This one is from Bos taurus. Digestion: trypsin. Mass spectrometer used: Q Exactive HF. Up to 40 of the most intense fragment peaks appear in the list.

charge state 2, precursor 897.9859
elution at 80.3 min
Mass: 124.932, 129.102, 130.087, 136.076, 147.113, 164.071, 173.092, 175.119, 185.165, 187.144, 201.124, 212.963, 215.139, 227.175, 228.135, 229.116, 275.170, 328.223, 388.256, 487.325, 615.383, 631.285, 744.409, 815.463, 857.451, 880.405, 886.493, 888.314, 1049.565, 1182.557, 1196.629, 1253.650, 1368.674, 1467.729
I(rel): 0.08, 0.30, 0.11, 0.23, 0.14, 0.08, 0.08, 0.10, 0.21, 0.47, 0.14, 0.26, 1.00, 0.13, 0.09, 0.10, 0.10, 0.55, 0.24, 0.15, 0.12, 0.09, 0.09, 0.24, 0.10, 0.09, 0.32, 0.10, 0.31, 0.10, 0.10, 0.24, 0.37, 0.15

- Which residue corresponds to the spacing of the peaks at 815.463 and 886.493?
  The gap is 71.030, which matches alanine (A), residue mass 71.037.

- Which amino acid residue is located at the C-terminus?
  Lysine, symbol K.

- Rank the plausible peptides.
  TLLVDGFYAAEQVLQK
P(correct): 0.99
Other candidates: none close

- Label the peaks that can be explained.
  129.102 y1-H2O | 130.087 y1-NH3 | 136.076 immonium Y | 147.113 y1 | 187.144 a2 | 215.139 b2 | 227.175 internal-LL | 228.135 internal-QV | 275.170 y2 | 328.223 b3 | 388.256 y3 | 487.325 y4 | 615.383 y5 | 815.463 y7 | 886.493 y8 | 1049.565 y9 | 1196.629 y10 | 1253.650 y11 | 1368.674 y12 | 1467.729 y13

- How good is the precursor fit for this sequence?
  Error in ppm: +0.5 (calculated m/z 897.9855).

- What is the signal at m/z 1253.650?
  Identity of m/z 1253.650: y11 - the last 11 residues (GFYAAEQVLQK), charge 1+.

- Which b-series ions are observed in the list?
  b2 and b3.

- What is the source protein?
  Trimethyllysine dioxygenase, mitochondrial (TMLHE, Q0VC74), residues 269 to 284.